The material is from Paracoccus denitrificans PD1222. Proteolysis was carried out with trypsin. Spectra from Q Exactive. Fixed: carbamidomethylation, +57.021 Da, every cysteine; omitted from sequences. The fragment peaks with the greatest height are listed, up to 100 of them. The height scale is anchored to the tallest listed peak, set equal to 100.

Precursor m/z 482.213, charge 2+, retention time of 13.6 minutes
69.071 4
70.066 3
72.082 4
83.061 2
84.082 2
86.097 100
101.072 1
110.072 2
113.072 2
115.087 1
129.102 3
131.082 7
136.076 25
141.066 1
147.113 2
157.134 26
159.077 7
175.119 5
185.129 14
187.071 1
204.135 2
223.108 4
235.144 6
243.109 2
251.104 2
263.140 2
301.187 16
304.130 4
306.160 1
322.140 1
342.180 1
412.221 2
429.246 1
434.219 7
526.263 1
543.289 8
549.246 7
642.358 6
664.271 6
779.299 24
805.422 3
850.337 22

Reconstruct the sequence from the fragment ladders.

The precursor appears at m/z 482.213 with charge 2+; its neutral mass is 962.411 Da.

For the y series, read from the C-terminus and start from water plus a proton (19.018):
y1 175.119: +156.101 = R
y2 306.160: +131.041 = M
y3 434.219: +128.059 = Q
y4 549.246: +115.027 = D
y5 664.271: +115.025 = D
y6 779.299: +115.028 = D
y7 850.337: +71.038 = A
What is left from the last y ion to MH+: 113.08 = L/I

Match: IADDDQMR, calculated mass 962.413 Da. Caveat: nothing in these steps tells L from I.

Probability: 0.99
Marked peaks:
- 86.097: immonium L/I
- 157.134: a2
- 779.299: y6
- 850.337: y7
- 185.129: b2
- 434.219: y3
- 549.246: y4
- 664.271: y5
- 175.119: y1
- 187.071: int. AD
- 101.072: immonium Q
- 306.160: y2
Probably co-isolated: ASYVNQPGK, 2+, precursor 482.25. Ions: y1 147.113, b2 159.077, y2 204.135, y3 301.187, b3 322.140, y4 429.246, y5 543.289, y6 642.358, y7 805.422